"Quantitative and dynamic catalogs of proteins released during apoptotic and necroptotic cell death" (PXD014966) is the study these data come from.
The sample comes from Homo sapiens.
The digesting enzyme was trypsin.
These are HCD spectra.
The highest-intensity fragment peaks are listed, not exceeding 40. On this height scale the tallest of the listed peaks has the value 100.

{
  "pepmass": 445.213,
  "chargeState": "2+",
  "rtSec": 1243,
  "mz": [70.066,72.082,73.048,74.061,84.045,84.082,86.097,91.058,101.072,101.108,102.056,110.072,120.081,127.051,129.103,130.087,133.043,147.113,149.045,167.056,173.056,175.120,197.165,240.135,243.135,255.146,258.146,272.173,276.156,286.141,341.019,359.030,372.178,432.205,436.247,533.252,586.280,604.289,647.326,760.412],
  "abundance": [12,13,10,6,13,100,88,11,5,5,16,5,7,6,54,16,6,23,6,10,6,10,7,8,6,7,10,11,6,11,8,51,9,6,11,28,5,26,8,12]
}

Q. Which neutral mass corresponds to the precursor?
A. A neutral mass of 888.411 Da follows from (m/z − 1.00728) × 2.

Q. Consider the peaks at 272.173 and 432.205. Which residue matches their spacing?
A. gap=160.032; residue=cysteine (C) with carbamidomethylation; residue mass=160.031

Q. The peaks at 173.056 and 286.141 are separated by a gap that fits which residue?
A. A difference of 113.085 is observed; it matches leucine or isoleucine (L/I), residue mass 113.084.

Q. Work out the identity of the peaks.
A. imm. P (70.066), imm. T (74.061), imm. L/I (86.097), imm. C(cam) (133.043), b2 (173.056), y1 (175.120), y2-17 (255.146), a3 (258.146), y2 (272.173), b3 (286.141), y3 (432.205), y4 (533.252), y5-18 (586.280), y5 (604.289)

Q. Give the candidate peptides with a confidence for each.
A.
1) GDLATC(cam)PR (prob. 99%)

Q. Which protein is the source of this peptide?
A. Resistin (RETN, Q9HD89), residues 58 to 65.

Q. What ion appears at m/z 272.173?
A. The ion observed at m/z 272.173 is y2. It represents the last 2 residues (PR), charge 1+.